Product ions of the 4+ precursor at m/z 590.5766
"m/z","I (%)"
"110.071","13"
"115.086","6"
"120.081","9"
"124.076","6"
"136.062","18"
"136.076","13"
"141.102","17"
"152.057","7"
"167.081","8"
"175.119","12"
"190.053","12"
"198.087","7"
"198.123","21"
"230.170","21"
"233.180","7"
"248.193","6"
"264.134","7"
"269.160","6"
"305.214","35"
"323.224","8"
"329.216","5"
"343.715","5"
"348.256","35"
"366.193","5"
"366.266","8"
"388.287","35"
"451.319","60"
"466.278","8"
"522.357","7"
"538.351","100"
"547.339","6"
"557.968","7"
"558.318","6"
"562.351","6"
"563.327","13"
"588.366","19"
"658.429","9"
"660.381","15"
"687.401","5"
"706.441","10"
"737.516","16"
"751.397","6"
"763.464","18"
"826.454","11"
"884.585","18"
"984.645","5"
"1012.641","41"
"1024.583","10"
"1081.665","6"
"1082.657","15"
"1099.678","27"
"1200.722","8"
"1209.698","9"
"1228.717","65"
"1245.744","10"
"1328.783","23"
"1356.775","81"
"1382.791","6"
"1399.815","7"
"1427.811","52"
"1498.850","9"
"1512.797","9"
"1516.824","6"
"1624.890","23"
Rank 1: [TMTpro]-K[TMTpro]FQSEQAAGS[Phospho]VSK[TMTpro] (very high)
Precursor error: +0.3 ppm | Backbone bonds with an ion: 10 of 12 | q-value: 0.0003 | Protein: Mitochondrial fission 1 protein (Fis1, P84817) | Species: Rattus norvegicus | Precursor neutral mass: 2358.277 Da
Peak annotations: 120.081 = immonium F, 305.214 = cleaved tag, 451.319 = y1, 538.351 = y2, 706.441 = y4-H3PO4, 737.516 = b1, 763.464 = y5-H3PO4, 884.585 = b2, 984.645 = a3, 1012.641 = b3, 1081.665 = b4-H2O, 1082.657 = b4-NH3, 1099.678 = b4, 1200.722 = a5, 1228.717 = b5, 1328.783 = a6, 1356.775 = b6, 1399.815 = a7, 1427.811 = b7, 1498.850 = b8, 1624.890 = b10-H3PO4

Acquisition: The sample comes from Rattus norvegicus. Sample details: material: hippocampus; time: aged (70 weeks old at start); extract: phosphopeptide enrichment; tmt mix: ethanol gavage and water gavage rats; fraction: 5. Proteolysis was carried out with trypsin. Recorded on Q Exactive HF.